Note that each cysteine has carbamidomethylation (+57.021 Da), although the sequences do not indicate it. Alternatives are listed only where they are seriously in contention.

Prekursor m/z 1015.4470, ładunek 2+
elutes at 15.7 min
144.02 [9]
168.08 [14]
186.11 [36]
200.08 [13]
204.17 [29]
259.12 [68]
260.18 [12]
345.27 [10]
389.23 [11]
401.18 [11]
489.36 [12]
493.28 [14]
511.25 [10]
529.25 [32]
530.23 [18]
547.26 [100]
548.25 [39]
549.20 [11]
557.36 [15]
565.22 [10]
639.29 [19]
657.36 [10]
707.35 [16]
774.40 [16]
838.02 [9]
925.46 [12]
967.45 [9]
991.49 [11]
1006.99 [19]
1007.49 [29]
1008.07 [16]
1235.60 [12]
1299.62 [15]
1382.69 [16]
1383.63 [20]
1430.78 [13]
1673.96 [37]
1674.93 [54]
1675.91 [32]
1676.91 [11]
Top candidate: ENYNKFEDTDGCPDVVK
How sure: 90%
Molecular formula: C86H128N22O33S
Precursor mass error: +2.9 ppm
Matched intensity: 10%
Bonds covered: 5 of 16
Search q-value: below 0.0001
Taxon: Nitrosopumilus maritimus
Observed mass: 2028.879 Da
Ion assignments:
m/z 345.27: y3
m/z 389.23: b3-H2O
m/z 493.28: a4
m/z 557.36: y5
m/z 657.36: b11++
m/z 774.40: y7
m/z 925.46: b7

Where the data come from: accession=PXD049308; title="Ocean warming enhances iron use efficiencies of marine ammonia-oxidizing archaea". The origin of the sample is Nitrosopumilus maritimus SCM1. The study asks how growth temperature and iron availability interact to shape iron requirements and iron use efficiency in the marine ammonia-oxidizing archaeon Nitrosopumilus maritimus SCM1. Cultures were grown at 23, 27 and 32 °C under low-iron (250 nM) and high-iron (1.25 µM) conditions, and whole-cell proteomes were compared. Recorded for this sample: strain: SCM1; material: whole cells; medium: trace metal clean medium with 1 mM ammonia. Enzymatic digestion was performed using trypsin. Acquisition was done on Orbitrap Fusion. Fragments were measured at unit resolution, so match them within 0.5 m/z.